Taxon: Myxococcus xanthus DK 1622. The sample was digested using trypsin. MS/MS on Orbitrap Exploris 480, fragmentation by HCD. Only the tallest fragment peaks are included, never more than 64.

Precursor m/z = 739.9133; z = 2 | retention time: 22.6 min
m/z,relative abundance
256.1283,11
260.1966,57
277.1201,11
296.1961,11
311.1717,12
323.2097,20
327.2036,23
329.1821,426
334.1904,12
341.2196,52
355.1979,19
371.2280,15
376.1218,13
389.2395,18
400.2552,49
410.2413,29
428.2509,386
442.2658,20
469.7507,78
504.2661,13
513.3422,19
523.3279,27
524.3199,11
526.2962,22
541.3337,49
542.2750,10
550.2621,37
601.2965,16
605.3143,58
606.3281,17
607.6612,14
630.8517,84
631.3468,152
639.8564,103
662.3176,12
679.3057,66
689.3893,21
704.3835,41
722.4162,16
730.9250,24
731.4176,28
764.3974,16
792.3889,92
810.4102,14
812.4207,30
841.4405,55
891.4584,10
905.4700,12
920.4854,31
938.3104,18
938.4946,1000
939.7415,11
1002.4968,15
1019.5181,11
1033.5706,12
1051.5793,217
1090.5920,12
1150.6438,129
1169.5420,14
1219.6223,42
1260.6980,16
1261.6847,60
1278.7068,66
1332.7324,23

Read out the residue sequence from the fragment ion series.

In neutral form, the 2+ precursor at m/z 739.9133 has a mass of 1477.812 Da.

y ions, from the C-terminus, starting at water plus a proton (19.018):
y2 260.1966: +241.1788 = possibly K + L/I (order not shown)
y3 389.2395: +129.0429 = E
y4 504.2661: +115.0266 = D
y5 605.3143: +101.0482 = T
y6 704.3835: +99.0692 = V
y7 841.4405: +137.0570 = H
y8 938.4946: +97.0541 = P
y9 1051.5793: +113.0847 = L/I
y10 1150.6438: +99.0645 = V
y11 1278.7068: +128.0630 = Q
Remaining mass between the last y ion and MH+: 200.11 = possibly L/I + S, or T + V (order not shown)

Stepping through the b ions from the N-terminus, beginning from a proton (1.007):
b? 329.1821: +328.1748 = unidentified residues
b? 428.2509: +99.0688 = V
b? 541.3337: +113.0828 = L/I
b? 1090.5920: +549.2583 = unidentified residues
b? 1219.6223: +129.0303 = E
Last b -> MH+ - H2O (whole peptide): 241.19 = possibly K + L/I (order not shown)

Result: <200.11>QVLPHVTDE<241.1788>, incomplete where a mass is shown. L is written for L/I.

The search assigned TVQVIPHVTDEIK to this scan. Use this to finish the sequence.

TV weighs 200.116, for the gap of 200.11.
IK weighs 241.179, for the gap of 241.1788.
Peptide mass: 1477.814 Da (calculated).

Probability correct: 0.99
Fragment matches:
260.20 y2
311.17 b3-H2O
327.20 int. VQV
329.18 b3
334.19 int. PHV
341.22 int. QVI
371.23 y3-H2O
389.24 y3
400.26 a4
410.24 b4-H2O
428.25 b4
469.75 y8²⁺
504.27 y4
513.34 a5
523.33 b5-H2O
526.30 y9²⁺
541.33 b5
550.26 int. PHVTD
605.31 y5
630.85 y11-H2O²⁺
631.35 y11-NH3²⁺
639.86 y11²⁺
679.31 int. PHVTDE
689.39 y12²⁺
704.38 y6
841.44 y7
920.49 y8-H2O
938.49 y8
1033.57 y9-H2O
1051.58 y9
1090.59 b10
1150.64 y10
1219.62 b11
1260.70 y11-H2O
1261.68 y11-NH3
1278.71 y11